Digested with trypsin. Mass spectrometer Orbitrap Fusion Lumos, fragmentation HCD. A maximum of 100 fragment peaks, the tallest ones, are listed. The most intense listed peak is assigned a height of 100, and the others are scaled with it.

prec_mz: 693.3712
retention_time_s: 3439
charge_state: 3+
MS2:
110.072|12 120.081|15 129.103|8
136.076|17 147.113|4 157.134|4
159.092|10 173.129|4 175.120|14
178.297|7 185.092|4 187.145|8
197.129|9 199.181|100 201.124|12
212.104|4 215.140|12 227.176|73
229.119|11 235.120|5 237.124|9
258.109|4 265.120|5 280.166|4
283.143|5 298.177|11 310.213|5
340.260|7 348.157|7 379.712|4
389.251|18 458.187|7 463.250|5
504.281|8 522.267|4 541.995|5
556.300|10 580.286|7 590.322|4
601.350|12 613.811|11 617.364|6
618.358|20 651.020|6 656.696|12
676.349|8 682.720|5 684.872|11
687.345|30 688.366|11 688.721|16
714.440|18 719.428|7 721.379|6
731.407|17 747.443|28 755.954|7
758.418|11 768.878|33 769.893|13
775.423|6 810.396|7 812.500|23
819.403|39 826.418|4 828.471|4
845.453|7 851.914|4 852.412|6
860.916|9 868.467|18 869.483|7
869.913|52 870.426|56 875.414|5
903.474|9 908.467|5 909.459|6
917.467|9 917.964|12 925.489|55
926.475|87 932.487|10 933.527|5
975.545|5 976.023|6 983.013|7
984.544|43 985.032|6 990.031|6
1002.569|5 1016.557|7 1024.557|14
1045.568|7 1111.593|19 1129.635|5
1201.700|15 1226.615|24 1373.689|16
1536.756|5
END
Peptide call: LLLTTYFDSVGHNLDTLR [99%]
Formula: C94H148N24O29
Monoisotopic mass: 2077.0844 Da
Mass error: +3.5 ppm
Cleavages seen: 16 of 17
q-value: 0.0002
Marked peaks: immonium H (110.072), immonium F (120.081), immonium Y (136.076), y1 (175.120), int LT-CO (187.145), int LT-H2O (197.129), a2 (199.181), int LD-CO (201.124), int LT (215.140), b2 (227.176), int LD (229.119), int TY-CO (237.124), int TY (265.120), b3 (340.260), y3 (389.251), y8++ (463.250), y4 (504.281), y10++ (556.300), y15+++ (580.286), y11++ (613.811), y5 (617.364), y12++ (687.345), y6 (731.407), y13++ (768.878), y14-H2O++ (810.396), y14++ (819.403), y15-H2O++ (860.916), y7 (868.467), y8-NH3 (908.467), y16-H2O++ (917.467), y16-NH3++ (917.964), y8 (925.489), y16++ (926.475), y17++ (983.013), y9 (1024.557), y10 (1111.593), y11 (1226.615), y12 (1373.689), y13 (1536.756)